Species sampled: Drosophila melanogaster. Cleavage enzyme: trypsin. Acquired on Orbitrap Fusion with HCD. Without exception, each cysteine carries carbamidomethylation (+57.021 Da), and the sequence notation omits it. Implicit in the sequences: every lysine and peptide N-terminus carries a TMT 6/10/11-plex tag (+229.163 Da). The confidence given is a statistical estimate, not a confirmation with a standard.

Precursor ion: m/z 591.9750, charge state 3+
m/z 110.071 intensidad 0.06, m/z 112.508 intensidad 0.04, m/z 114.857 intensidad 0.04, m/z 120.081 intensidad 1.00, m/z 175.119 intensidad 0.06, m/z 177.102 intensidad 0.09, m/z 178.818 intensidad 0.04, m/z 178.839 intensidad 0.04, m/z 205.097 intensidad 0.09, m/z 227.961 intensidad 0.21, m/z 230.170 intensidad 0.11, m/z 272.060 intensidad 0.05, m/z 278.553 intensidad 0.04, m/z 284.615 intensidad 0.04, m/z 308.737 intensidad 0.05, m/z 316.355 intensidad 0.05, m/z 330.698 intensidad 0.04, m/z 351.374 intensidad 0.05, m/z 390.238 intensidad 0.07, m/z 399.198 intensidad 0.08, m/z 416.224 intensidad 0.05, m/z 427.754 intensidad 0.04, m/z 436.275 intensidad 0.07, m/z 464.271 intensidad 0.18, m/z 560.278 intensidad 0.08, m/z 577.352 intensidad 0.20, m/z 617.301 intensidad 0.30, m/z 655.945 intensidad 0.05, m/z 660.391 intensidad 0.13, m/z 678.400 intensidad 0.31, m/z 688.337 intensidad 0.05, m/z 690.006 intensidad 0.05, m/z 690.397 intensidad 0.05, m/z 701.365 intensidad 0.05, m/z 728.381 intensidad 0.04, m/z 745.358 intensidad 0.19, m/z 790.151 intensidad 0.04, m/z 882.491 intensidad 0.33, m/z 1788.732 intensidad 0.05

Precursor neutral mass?
1772.903 Da; that is (m/z − 1.00728) times 3.

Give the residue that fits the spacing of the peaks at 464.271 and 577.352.
For a gap of 113.081, the match is leucine or isoleucine (L/I), with residue mass 113.084.

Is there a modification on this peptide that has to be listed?
No, nothing to report.

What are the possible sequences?
SFLTFGFGAGGSGPSR (99%)

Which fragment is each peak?
120.081 Imm-F
175.119 y(1)
177.102 internal FG-CO
205.097 internal FG
230.170 tag ion
399.198 y(4)-NH3
416.224 y(4)
436.275 a(2)
464.271 b(2)
560.278 y(6)
577.352 b(3)
617.301 y(7)
660.391 b(4)-H2O
678.400 b(4)
688.337 y(8)
745.358 y(9)
882.491 b(6)

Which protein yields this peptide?
non-specific serine/threonine protein kinase (msn, Q9W002), residues 1142 to 1157 (other genes whose proteins hold it: 1).